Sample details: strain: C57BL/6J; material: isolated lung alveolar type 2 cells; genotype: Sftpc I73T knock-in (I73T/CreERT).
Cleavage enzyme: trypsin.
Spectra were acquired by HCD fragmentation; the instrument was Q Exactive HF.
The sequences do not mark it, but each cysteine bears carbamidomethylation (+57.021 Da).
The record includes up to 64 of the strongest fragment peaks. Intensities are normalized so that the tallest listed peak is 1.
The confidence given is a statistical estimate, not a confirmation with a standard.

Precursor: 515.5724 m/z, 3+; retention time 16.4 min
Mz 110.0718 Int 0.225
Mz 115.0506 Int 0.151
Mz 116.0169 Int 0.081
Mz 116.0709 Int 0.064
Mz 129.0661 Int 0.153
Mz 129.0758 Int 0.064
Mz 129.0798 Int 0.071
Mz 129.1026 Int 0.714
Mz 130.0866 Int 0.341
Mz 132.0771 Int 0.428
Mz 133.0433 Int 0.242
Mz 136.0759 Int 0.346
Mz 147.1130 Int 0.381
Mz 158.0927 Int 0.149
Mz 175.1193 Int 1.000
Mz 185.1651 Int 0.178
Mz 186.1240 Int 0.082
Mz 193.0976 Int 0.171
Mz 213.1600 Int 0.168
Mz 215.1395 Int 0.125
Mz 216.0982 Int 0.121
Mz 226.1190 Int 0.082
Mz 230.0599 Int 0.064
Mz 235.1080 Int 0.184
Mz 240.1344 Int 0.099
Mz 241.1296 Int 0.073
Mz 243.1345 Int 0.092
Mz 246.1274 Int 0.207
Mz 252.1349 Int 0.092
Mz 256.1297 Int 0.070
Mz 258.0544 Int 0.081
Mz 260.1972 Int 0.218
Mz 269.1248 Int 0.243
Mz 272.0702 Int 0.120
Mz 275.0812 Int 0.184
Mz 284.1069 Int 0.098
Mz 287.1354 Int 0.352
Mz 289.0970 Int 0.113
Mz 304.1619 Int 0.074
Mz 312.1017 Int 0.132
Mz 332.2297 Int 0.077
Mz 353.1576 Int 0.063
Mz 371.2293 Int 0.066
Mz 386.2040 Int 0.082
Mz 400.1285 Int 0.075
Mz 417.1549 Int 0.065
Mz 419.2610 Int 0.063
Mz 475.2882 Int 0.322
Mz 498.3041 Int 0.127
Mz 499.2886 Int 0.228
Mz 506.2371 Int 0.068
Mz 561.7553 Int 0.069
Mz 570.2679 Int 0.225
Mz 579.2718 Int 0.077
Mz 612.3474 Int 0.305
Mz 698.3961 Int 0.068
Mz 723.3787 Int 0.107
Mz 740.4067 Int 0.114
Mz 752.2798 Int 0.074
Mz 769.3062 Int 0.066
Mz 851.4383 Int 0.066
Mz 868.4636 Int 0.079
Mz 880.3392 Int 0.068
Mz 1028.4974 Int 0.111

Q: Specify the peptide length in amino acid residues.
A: Number of residues: 12.

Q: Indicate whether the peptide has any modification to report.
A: Nope.

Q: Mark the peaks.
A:
y1	147.1130
y2	260.1972
y4	475.2882
y5	612.3474
y6	740.4067
y7	868.4636
y8	1028.4974
y9++	579.2718
b2	275.0812
y1-H2O	129.1026
y1-NH3	130.0866
y3-NH3	371.2293
y6-NH3	723.3787
y7-NH3	851.4383
y8-NH3++	506.2371
y9-H2O++	570.2679
b2-NH3	258.0544
int(QHS)	353.1576
int(CQQ)	417.1549
imm(H)	110.0718
imm(C(cam))	133.0433

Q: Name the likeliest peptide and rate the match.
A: NCLECQQHSQLK [99%]

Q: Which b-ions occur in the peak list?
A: b2.

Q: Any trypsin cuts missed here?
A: No missed cleavages.

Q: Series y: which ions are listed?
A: y1, y2, y4, y5, y6, y7, y8 and y9.